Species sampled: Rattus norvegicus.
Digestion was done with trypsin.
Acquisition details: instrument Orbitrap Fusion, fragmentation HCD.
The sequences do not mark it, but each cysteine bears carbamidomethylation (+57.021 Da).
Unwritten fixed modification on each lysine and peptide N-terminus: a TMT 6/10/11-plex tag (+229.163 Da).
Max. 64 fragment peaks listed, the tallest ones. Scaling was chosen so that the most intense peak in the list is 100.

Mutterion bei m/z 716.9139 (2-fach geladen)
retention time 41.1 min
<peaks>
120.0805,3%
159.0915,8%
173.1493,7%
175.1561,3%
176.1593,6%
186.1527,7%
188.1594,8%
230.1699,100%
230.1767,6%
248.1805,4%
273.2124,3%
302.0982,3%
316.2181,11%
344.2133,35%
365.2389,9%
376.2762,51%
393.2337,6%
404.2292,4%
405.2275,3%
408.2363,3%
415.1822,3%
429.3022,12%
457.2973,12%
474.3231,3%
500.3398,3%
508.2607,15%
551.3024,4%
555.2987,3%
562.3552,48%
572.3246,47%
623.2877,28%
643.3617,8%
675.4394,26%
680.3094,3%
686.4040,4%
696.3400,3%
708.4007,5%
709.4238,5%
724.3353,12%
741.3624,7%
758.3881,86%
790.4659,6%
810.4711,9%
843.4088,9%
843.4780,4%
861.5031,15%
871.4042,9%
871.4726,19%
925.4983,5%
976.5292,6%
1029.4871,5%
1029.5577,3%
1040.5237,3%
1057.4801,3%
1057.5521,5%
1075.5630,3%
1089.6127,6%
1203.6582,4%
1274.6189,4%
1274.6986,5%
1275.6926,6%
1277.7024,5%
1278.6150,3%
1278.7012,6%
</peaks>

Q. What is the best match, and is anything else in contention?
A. NLDADIWK (99%)

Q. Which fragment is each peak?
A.
* 376.2762 = y1
* 562.3552 = y2
* 675.4394 = y3
* 790.4659 = y4
* 861.5031 = y5
* 976.5292 = y6
* 1089.6127 = y7
* 344.2133 = b1
* 457.2973 = b2
* 572.3246 = b3
* 643.3617 = b4
* 758.3881 = b5
* 871.4726 = b6
* 1057.5521 = b7
* 555.2987 = b3-NH3
* 741.3624 = b5-NH3
* 1040.5237 = b7-NH3
* 316.2181 = a1
* 429.3022 = a2
* 843.4780 = a6
* 1029.5577 = a7
* 708.4007 = precursor-NH3^2+
* 302.0982 = internal-DAD
* 415.1822 = internal-LDAD
* 159.0915 = imm W
* 230.1699 = cleaved tag

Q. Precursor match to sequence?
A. The calculated value is m/z 716.9137, and the resulting error is +0.3 ppm.

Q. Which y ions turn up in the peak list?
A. y1, y2, y3, y4, y5, y6 and y7.